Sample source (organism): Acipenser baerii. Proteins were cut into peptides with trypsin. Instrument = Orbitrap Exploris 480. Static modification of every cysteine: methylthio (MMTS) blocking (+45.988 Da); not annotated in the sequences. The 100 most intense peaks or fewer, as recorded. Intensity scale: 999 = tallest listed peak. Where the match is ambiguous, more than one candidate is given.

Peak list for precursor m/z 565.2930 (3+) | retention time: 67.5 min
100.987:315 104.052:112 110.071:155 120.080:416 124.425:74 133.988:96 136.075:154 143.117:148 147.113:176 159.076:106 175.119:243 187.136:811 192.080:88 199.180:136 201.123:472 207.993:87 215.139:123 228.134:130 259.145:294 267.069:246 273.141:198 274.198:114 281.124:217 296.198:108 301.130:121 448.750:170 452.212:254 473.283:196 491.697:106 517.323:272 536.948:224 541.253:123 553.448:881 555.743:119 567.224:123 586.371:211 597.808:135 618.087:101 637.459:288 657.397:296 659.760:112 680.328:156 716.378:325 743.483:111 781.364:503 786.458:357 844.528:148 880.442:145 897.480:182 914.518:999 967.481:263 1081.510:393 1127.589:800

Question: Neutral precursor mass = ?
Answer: Result 1692.857 Da; calc: (m/z − 1.00728) × 3.

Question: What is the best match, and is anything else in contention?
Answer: ADLSLLNSVTLDCRK [confident]

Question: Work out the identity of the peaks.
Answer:
y1 147.11
y3 452.21
y5 680.33
y6 781.36
y7 880.44
y8 967.48
y9 1081.51
y9²⁺ 541.25
y10²⁺ 597.81
a2 159.08

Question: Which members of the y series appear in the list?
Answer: y1, y3, y5, y6, y7, y8, y9 and y10.

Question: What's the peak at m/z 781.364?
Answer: You are looking at y6 at m/z 781.364, which corresponds to the last 6 residues (TLDCRK), charge 1+.